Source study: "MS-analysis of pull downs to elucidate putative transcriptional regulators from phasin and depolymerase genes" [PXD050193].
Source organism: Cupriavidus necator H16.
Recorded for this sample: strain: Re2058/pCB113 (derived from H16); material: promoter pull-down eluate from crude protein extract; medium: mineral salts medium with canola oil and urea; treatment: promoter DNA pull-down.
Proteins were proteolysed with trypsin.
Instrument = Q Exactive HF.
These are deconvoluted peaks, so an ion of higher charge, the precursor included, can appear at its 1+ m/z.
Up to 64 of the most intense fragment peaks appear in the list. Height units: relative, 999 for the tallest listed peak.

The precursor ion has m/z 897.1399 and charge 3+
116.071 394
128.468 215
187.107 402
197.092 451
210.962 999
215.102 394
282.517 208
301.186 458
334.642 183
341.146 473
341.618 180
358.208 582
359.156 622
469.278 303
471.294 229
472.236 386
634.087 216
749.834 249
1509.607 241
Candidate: [Acetyl]-TASGIVIPDNAAEKPDQGEVLAIGPGK - 40%; alternatively another sequence or form - 60%
Fragment matches:
116.071 394 a1
128.468 215 unknown
187.107 402 a2
197.092 451 b2-H2O
210.962 999 unknown
215.102 394 b2
282.517 208 unknown
301.186 458 y3
334.642 183 unknown
341.146 473 b4-H2O
341.618 180 unknown
358.208 582 y4
359.156 622 b4
469.278 303 unknown
471.294 229 y5
472.236 386 b5
634.087 216 unknown
749.834 249 unknown
1509.607 241 unknown